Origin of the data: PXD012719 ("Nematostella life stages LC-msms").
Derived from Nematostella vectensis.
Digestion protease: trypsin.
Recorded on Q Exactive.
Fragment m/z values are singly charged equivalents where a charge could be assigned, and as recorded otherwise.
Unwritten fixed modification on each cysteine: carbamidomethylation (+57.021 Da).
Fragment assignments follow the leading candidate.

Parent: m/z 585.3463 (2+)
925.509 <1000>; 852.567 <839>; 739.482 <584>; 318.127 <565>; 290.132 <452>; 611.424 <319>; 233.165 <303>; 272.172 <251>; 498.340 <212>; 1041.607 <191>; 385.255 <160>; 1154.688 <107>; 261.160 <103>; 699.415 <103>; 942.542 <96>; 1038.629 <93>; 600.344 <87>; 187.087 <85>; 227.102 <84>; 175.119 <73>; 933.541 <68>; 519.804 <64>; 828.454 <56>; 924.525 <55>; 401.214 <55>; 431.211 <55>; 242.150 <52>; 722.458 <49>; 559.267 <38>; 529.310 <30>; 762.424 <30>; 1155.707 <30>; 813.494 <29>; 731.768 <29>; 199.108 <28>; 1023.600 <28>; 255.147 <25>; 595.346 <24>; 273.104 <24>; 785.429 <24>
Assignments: 175.119 -> y1, 242.150 -> int IQ, 255.147 -> y2-NH3, 272.172 -> y2, 290.132 -> a2, 318.127 -> b2, 385.255 -> y3, 431.211 -> b3, 498.340 -> y4, 559.267 -> b4, 611.424 -> y5, 722.458 -> y6-NH3, 739.482 -> y6, 852.567 -> y7
Proposed sequence: MWIQLLIPR (99%)
PTMs: none
Molecular formula: C56H92N14O11S
Precursor mass error: -0.9 ppm
Matched intensity: 57%
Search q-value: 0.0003
Precursor neutral mass: 1168.678 Da
Residues whose order the peaks leave open: M1-W2